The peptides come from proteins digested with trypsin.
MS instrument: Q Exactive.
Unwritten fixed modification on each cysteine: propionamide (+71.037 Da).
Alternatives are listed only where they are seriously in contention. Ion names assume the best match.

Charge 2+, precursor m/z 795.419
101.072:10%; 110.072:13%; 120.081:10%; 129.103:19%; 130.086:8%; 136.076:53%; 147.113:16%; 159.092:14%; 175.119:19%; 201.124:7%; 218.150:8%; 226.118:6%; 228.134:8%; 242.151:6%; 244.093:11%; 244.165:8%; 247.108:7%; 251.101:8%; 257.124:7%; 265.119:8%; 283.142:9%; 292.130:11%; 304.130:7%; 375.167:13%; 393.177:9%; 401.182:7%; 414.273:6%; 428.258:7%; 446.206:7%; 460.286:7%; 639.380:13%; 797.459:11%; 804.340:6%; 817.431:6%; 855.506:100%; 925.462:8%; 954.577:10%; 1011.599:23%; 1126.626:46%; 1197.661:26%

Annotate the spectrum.
101.072 is a2, 136.076 is imm. Y, 175.119 is y1, 201.124 is internal IS, 228.134 is internal NI, 244.093 is internal AN(+0.98)G, 247.108 is internal YT-H2O, 265.119 is internal YT, 283.142 is internal PAN, 292.130 is b3, 375.167 is b4-H2O, 393.177 is b4, 428.258 is y8^2, 446.206 is b5-H2O, 460.286 is y4, 855.506 is y8, 954.577 is y9, 1011.599 is y10, 1126.626 is y11, 1197.661 is y12

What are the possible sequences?
AGYTAN(+0.98)GVPANISVVR, probability 99%

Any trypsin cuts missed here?
Zero missed sites.